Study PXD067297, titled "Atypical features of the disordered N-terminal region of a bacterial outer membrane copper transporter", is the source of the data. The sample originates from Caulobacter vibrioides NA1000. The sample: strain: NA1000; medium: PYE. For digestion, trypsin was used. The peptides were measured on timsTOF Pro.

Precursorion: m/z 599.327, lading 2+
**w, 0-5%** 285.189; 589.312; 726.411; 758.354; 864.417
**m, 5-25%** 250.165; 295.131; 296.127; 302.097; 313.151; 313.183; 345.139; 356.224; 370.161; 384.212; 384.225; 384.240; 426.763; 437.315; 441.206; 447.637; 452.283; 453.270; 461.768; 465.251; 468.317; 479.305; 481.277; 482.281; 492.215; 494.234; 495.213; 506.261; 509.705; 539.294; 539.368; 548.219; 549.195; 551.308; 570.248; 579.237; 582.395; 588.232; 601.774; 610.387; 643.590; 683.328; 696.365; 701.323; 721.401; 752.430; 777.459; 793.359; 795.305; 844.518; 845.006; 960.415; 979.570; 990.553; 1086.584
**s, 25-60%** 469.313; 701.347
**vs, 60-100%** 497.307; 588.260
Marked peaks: 588.260 (y7), 701.347 (y8), 384.225 (b5), 497.307 (b6), 610.387 (b7), 979.570 (b12), 345.139 (y4-H2O), 570.248 (y7-H2O), 683.328 (y8-H2O), 479.305 (b6-H2O), 469.313 (a6), 582.395 (a7), 313.151 (internal PGAS), 441.206 (internal PGASGA)
Ranked matches:
* LAAAGILPGASGAE, probability 0.80